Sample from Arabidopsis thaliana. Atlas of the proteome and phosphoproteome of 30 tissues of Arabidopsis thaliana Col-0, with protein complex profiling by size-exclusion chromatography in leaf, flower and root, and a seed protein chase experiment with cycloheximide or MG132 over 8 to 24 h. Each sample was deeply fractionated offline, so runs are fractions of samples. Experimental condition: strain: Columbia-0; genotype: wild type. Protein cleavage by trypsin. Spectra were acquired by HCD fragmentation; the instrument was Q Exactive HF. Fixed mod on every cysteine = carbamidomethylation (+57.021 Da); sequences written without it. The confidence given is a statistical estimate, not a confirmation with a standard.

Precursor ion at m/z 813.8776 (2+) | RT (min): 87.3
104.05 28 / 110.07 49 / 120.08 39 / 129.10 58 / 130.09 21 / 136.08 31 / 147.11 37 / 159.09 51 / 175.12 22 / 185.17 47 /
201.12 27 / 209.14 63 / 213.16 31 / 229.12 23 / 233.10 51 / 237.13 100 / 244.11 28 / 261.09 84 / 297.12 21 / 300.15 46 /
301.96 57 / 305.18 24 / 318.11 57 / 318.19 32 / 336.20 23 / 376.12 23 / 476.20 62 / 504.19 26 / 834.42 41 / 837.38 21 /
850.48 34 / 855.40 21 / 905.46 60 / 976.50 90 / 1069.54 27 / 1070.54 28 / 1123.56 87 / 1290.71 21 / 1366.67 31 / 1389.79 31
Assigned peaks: y1+ (147.11) | y3+ (305.18) | y8+ (834.42) | y9+ (905.46) | y10+ (976.50) | y11+ (1123.56) | y13+ (1366.67) | b2+ (261.09) | b3+ (318.11) | b4+ (504.19) | y1-H2O+ (129.10) | y1-NH3+ (130.09) | y2-NH3+ (201.12) | a2+ (233.10) | a4+ (476.20) | int. GW (244.11) | immonium M (104.05) | immonium F (120.08) | immonium W (159.09)
First choice: MEGWFAADAETISAK (high)
Modifications: none
Molecular formula: C72H107N17O24S
Calculated monoisotopic mass: 1625.7396 Da
Share of listed intensity explained: 54%
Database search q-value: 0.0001
Measured neutral mass: 1625.741 Da